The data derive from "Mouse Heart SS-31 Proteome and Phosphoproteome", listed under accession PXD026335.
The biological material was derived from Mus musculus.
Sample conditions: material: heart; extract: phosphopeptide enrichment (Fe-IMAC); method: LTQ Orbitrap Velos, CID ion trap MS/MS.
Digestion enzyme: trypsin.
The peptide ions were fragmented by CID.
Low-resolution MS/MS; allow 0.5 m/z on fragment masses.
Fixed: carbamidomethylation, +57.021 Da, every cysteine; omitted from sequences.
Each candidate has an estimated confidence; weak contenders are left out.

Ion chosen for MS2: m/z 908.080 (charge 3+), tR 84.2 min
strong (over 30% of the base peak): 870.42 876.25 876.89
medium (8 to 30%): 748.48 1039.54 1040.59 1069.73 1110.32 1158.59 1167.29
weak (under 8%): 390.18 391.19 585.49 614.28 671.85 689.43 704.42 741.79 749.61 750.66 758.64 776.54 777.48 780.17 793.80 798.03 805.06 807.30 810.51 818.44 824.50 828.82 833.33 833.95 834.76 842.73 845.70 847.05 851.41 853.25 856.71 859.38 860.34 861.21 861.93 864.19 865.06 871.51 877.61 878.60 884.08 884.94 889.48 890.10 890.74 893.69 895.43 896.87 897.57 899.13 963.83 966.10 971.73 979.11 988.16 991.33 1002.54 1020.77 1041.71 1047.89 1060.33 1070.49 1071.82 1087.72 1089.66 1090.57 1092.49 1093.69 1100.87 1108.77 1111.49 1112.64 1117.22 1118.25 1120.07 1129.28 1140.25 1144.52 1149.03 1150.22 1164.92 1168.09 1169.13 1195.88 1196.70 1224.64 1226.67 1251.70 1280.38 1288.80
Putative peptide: RTLTIS[Phospho]QCSLADDAAYQCVVGGEK
Reliability: possible
Next best: RTLTISQCS[Phospho]LADDAAYQCVVGGEK, unlikely
Same sequence; the site is what is uncertain.
Measured neutral mass: 2721.218 Da
Labelled peaks for the leading candidate: [(390.18, "y4"), (391.19, "y4 isotope"), (585.49, "b5"), (748.48, "y7"), (749.61, "y7 isotope"), (876.89, "y8"), (1039.54, "y9"), (1040.59, "b8"), (1041.71, "b8 isotope"), (1069.73, "y19 2+"), (1110.32, "y10 or b9-NH3"), (1167.29, "b20 2+")]